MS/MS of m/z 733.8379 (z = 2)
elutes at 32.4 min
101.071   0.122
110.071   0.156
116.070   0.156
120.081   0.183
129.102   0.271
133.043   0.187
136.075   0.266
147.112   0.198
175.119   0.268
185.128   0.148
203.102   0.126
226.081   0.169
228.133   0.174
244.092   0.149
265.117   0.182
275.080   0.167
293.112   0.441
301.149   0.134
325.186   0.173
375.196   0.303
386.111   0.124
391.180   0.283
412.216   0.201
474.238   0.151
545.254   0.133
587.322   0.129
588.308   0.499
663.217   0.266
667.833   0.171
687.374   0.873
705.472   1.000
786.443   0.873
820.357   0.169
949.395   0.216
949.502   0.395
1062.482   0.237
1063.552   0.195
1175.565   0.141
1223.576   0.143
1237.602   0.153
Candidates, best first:
#1 ENC[Carbamidomethyl]NYVVNVAER: 0.99
Modifications: carbamidomethylation on C3 | Chemical formula: C60H95N19O22S | Monoisotopic mass: 1465.6620 Da | Matched intensity: 47% | Bonds covered: 8 of 11 | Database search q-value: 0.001 | Protein match: Fimbrin-like (LOC116302936, A0A6P8IPB3) | Peptide ends: one end was not made by the enzyme | Stretches of unproven order: E1-N2, N8-V9, A10-E11
Peak assignments: y1 175.119, y3 375.196, y5 588.308, y6 687.374, y7 786.443, y8 949.502, y9 1063.552, y10 1223.576, b2 244.092, b2-18 226.081, b3-18 386.111, b5-18 663.217, internal-NC[Carbamidomethyl] 275.080, imm(C(cam)) 133.043, imm(Y) 136.075

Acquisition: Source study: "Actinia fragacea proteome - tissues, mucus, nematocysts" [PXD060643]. The specimen is from Actinia fragacea. Protein digestion was performed with trypsin. The experiment used Q Exactive HF as its mass spectrometer.